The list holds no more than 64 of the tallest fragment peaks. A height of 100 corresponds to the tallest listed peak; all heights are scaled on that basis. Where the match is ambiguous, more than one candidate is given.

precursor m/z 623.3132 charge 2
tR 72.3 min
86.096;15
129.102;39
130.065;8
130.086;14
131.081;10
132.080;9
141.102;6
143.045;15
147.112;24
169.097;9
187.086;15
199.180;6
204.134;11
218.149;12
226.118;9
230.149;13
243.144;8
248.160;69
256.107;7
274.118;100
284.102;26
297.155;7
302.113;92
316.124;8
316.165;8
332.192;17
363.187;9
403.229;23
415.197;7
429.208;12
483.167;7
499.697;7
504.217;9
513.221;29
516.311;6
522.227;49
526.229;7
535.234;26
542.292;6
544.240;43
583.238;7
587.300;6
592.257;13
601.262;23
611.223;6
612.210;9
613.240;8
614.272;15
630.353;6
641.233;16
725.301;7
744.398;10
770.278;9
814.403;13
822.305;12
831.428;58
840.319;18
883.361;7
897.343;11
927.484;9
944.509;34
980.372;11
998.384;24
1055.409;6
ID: DWLSNNIANKA
Confidence: secure
Alternative assignments: -
PTMs: none | Elemental formula: C54H84N16O18 | Monoisotopic mass: 1244.6149 Da | Precursor mass error: -2.5 ppm | Explained intensity: 40% | Measured neutral mass: 1244.612 Da | Specificity: one end was not made by the enzyme | Order taken from the database: D1-W2, K10-A11
Assignments: 274.12 (a2), 302.11 (b2), 831.43 (y8), 944.51 (y9), 284.10 (b2-H2O), 403.23 (y4), 332.19 (y3), 86.10 (imm. L/I), 814.40 (y8-NH3), 429.21 (LSNN internal), 218.15 (y2), 744.40 (y7), 927.48 (y9-NH3), 316.12 (SNN internal), 415.20 (b3), 516.31 (y5), 630.35 (y6)

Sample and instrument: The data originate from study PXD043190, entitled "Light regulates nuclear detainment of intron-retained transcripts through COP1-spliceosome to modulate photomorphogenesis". The analysed material came from Arabidopsis thaliana. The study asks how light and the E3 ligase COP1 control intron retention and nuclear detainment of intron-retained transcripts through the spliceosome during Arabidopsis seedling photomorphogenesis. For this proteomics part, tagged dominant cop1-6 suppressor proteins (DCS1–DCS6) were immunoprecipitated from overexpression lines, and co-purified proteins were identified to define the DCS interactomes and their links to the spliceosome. The sample: genotype: DCS2 overexpression (YFP tag); treatment: immunoprecipitation bait DCS2 (YFP tag). Proteins were cut into peptides with trypsin. MS instrument: Orbitrap Fusion | fragmentation: HCD.